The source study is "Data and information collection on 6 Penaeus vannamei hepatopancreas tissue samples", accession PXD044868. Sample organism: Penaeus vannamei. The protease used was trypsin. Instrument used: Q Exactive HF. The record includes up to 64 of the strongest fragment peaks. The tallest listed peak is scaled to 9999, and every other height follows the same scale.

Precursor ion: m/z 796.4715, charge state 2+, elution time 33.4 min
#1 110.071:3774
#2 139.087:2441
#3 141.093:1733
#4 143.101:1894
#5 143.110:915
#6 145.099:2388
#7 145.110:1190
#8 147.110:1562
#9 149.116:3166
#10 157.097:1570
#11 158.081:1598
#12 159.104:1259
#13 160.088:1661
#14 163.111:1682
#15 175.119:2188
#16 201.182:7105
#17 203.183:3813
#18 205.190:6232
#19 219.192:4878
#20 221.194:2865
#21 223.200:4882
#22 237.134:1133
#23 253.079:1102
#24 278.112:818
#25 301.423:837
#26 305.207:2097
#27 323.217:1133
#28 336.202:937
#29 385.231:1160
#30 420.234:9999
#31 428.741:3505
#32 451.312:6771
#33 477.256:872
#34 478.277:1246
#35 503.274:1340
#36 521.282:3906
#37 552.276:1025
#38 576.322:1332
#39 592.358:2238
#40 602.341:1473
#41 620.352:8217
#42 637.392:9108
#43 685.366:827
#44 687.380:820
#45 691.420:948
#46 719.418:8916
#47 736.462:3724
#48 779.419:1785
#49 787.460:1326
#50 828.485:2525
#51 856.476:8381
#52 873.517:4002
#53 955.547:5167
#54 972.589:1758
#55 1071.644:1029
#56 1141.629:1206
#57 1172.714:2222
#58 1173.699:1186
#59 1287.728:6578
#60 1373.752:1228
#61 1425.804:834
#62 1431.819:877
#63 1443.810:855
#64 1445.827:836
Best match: [iTRAQ8plex]-DTVVHVWK[iTRAQ8plex] (confidence 99%)
Modified residues: an iTRAQ 8-plex tag on the N-terminus and an iTRAQ 8-plex tag on K8 | Chemical formula: C60[13C]14H118N18[15N]2O18 | Calculated mass: 1590.9343 Da | Precursor mass error: -3.7 ppm | Matched intensity: 54% | Bond coverage: 7 of 7 | Residues whose order the peaks leave open: none
Annotation: {"110.07": "immonium H", "237.13": "int(VH)", "336.20": "int(VVH)", "420.23": "b1", "428.74": "b5²⁺", "451.31": "y1", "478.28": "b6²⁺", "503.27": "b2-H2O", "521.28": "b2", "592.36": "a3", "602.34": "b3-H2O", "620.35": "b3", "637.39": "y2", "691.42": "a4", "719.42": "b4", "736.46": "y3", "787.46": "precursor-H2O²⁺", "828.49": "a5", "856.48": "b5", "873.52": "y4", "955.55": "b6", "972.59": "y5", "1071.64": "y6", "1141.63": "b7", "1172.71": "y7"}